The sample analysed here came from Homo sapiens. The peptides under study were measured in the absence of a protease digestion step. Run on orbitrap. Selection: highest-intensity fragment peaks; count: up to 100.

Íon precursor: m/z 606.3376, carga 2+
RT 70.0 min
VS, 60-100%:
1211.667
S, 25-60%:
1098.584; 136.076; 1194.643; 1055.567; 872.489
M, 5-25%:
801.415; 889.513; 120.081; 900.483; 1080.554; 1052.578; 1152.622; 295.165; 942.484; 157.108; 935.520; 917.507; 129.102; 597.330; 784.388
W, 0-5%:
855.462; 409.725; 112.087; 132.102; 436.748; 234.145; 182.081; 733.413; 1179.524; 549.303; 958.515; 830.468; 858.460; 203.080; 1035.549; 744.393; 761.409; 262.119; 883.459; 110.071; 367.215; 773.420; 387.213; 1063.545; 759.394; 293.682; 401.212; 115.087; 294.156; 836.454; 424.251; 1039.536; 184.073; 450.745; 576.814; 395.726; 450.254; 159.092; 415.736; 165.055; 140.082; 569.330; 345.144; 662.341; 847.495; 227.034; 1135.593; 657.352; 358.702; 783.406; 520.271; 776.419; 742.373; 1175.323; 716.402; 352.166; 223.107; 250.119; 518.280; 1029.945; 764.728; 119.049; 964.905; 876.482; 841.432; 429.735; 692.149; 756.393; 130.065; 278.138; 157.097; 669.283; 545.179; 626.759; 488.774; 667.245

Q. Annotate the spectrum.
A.
  132.102 y1 +L
  295.165 y2 +Y
  958.515 y8
  1055.567 y9 +P
  409.725 b7(2+)
  917.507 b8 +V
  294.156 b3-17
  450.254 b4-17
  744.393 b6-17
  801.415 b7-17
  401.212 b7-17(2+)
  900.483 b8-17
  450.745 b8-17(2+)
  1063.545 b9-17
  889.513 a8
  597.330 prec-18(2+)
  1211.667 prec
  352.166 FFG internal
  662.341 PGRFFG internal
  112.087 Imm-R-17
  120.081 Imm-F
  136.076 Imm-Y

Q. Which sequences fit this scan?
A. RPGRFFGVYL (99%)

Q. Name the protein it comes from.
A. Structure-specific endonuclease subunit SLX1 (SLX1A, Q9BQ83), residues 9 to 18.

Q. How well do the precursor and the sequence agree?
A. That is an error of -0.4 ppm, since the calculated m/z is 606.3378.